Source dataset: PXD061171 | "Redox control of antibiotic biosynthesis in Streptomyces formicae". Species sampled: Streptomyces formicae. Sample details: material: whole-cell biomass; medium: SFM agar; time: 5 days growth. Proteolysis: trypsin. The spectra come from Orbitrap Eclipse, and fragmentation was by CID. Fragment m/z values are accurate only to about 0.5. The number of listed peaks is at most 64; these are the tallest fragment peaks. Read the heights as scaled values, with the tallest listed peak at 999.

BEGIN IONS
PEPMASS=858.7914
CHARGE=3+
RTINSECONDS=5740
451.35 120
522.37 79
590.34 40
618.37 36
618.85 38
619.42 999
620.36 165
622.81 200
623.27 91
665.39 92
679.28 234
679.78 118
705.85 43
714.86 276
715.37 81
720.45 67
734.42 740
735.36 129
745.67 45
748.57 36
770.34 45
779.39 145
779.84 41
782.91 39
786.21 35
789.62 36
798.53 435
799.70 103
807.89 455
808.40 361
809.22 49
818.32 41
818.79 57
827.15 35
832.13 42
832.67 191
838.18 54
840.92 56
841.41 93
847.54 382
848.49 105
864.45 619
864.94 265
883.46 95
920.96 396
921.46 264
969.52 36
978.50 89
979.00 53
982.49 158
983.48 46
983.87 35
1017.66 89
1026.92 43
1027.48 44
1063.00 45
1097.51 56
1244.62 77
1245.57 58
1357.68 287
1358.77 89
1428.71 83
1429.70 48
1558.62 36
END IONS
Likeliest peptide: (+304.21)-AASGEYVDM(+15.99)IAEGILDPAK(+304.21) (0.99)
Molecular formula: C101[13C]14H186N22[15N]4O37S
Theoretical neutral mass: 2573.3544 Da
Cleavages seen: 14 of 18
Source protein: Chaperonin GroEL (groEL, A0A291QB28)
Measured neutral mass: 2573.352 Da
Residues whose order the peaks leave open: A1-E5
Peak assignments: y1 451.35 | y2 522.37 | y3 619.42 | y3 M+1 620.36 | b9++ 622.81 | b10++ 679.28 | b11-H2O++ 705.85 | b11++ 714.86 | b5 720.45 | y4 734.42 | y4 M+1 735.36 | b12-H2O++ 770.34 | b12++ 779.39 | b13++ 807.89 | y5 847.54 | y5 M+1 848.49 | b14++ 864.45 | b6 883.46 | b15++ 920.96 | b16-H2O++ 969.52 | b16++ 978.50 | b7 982.49 | y7 1017.66 | b17++ 1026.92 | b8 1097.51 | b9 1244.62 | b9 M+1 1245.57 | b10 1357.68 | b10 M+1 1358.77 | b11 1428.71 | b11 M+1 1429.70